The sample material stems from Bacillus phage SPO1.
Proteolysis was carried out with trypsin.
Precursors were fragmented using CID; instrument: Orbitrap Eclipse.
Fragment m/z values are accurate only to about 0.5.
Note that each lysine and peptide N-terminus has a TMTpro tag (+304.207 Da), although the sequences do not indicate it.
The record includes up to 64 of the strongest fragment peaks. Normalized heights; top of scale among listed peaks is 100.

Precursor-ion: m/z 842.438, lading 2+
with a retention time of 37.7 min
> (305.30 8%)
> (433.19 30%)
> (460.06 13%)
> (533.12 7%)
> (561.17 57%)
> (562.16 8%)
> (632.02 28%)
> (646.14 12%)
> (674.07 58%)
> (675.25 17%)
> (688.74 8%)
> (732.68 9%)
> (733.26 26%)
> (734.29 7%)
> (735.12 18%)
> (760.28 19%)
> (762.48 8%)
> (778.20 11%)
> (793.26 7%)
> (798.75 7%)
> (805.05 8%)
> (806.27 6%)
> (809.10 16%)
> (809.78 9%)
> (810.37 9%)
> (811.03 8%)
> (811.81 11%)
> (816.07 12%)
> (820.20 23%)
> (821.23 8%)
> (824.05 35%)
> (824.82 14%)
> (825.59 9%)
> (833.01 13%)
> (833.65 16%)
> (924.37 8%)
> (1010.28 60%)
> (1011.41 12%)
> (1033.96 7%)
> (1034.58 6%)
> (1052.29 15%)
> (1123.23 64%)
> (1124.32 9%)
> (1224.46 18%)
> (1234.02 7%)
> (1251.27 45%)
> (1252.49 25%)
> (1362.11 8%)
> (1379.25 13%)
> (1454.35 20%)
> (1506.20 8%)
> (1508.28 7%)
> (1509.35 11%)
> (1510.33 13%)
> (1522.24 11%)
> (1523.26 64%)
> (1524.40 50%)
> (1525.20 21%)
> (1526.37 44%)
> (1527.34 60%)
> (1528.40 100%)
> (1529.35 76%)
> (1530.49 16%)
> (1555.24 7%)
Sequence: QQLYSQATGNNR
How sure: 99%
Alternative assignments: none
Modified residues: only the fixed ones | Molecular formula: C64[13C]7H115N21[15N]2O24 | Theoretical neutral mass: 1682.8661 Da | Matched intensity: 39% | Source protein: Gp11.2 (11.2, B6V2P8) | Position in protein: 104-115 | Species: Bacillus phage | Order not fixed by the main ion series: Y4-S5, A7-T8, G9-N11
Labelled peaks: y4+ (460.06) | y6+ (632.02) | y7+ (760.28) | y9+ (1010.28) | y10+ (1123.23) | y11+ (1251.27) | b1+ (433.19) | b3+ (674.07) | b5+ (924.37) | b6+ (1052.29) | b8+ (1224.46) | b11+ (1509.35) | b4-NH3+ (820.20) | b6-H2O+ (1034.58) | a2+ (533.12) | a3+ (646.14) | y5+ or b2+ (561.17) | p-H2O++ (833.01) | b3+ M+1 (675.25) | b4-NH3+ M+1 (821.23) | y9+ M+1 (1011.41) | y10+ M+1 (1124.32)